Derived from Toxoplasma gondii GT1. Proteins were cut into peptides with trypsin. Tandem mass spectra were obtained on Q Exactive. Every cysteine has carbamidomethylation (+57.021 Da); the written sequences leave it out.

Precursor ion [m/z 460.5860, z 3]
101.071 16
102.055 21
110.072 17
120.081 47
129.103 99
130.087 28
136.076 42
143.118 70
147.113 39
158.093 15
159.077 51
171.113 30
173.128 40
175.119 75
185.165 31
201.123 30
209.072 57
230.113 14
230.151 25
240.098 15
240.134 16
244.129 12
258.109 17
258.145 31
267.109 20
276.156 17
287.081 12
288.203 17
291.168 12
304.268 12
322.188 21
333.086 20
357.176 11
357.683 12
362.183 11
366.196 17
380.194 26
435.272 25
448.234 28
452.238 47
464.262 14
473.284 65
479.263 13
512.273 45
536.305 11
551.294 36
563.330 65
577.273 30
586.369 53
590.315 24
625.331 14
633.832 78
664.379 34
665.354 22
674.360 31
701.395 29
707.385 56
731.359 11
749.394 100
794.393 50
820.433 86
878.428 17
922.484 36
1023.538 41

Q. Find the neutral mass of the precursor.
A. The expression (m/z − 1.00728) × 3 evaluates to 1378.736 Da.

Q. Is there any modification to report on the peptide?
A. No, none.

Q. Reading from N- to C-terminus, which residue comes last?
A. Lysine, K.

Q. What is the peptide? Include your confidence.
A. {"ISGVTKEEFLEK": 0.99}

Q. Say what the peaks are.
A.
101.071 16 unassigned
102.055 21 imm E
110.072 17 unassigned
120.081 47 imm F
129.103 99 y1-H2O
130.087 28 y1-NH3
136.076 42 unassigned
143.118 70 unassigned
147.113 39 y1
158.093 15 unassigned
159.077 51 unassigned
171.113 30 unassigned
173.128 40 a2
175.119 75 unassigned
185.165 31 unassigned
201.123 30 b2
209.072 57 unassigned
230.113 14 unassigned
230.151 25 a3
240.098 15 unassigned
240.134 16 b3-H2O
244.129 12 internal SGV
258.109 17 unassigned
258.145 31 b3
267.109 20 unassigned
276.156 17 y2
287.081 12 unassigned
288.203 17 unassigned
291.168 12 unassigned
304.268 12 unassigned
322.188 21 unassigned
333.086 20 unassigned
357.176 11 unassigned
357.683 12 unassigned
362.183 11 unassigned
366.196 17 unassigned
380.194 26 unassigned
435.272 25 unassigned
448.234 28 unassigned
452.238 47 unassigned
464.262 14 unassigned
473.284 65 unassigned
479.263 13 unassigned
512.273 45 y8++
536.305 11 y4
551.294 36 unassigned
563.330 65 unassigned
577.273 30 unassigned
586.369 53 unassigned
590.315 24 y10++
625.331 14 unassigned
633.832 78 y11++
664.379 34 unassigned
665.354 22 y5
674.360 31 unassigned
701.395 29 unassigned
707.385 56 unassigned
731.359 11 unassigned
749.394 100 unassigned
794.393 50 y6
820.433 86 unassigned
878.428 17 unassigned
922.484 36 y7
1023.538 41 y8
Probable co-eluting peptide: EHLVYSAECLR (3+), giving 175.119 is y1 | 267.109 is b2 | 288.203 is y2 | 380.194 is b3 | 448.234 is y3 | 479.263 is b4 | 577.273 is y4